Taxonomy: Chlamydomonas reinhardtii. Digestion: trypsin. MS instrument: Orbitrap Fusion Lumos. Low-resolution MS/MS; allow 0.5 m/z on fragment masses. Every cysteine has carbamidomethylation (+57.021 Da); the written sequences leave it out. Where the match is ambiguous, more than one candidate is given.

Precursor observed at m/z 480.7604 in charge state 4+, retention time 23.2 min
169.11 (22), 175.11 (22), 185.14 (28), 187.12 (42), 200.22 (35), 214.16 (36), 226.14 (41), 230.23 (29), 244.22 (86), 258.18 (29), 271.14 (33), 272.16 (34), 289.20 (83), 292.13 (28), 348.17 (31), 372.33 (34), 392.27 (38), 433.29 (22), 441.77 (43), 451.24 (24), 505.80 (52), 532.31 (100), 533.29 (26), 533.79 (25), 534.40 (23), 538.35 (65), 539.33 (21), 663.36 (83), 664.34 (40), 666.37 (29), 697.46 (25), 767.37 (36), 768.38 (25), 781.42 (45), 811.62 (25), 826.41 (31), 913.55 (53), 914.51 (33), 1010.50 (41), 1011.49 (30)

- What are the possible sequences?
  VNNKKVNIPSYMCKPK 99%

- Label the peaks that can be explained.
  214.16 is b2, 226.14 is y2-H2O, 244.22 is y2, 372.33 is y3, 505.80 is y8++, 532.31 is y4, 533.29 is y4 iso1, 663.36 is y5, 664.34 is y5 iso1, 666.37 is b6-NH3, 826.41 is y6, 913.55 is y7, 914.51 is y7 iso1, 1010.50 is y8, 1011.49 is y8 iso1

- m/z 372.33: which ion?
  Ion y3 is the peak at m/z 372.33: the last 3 residues (KPK), charge 1+.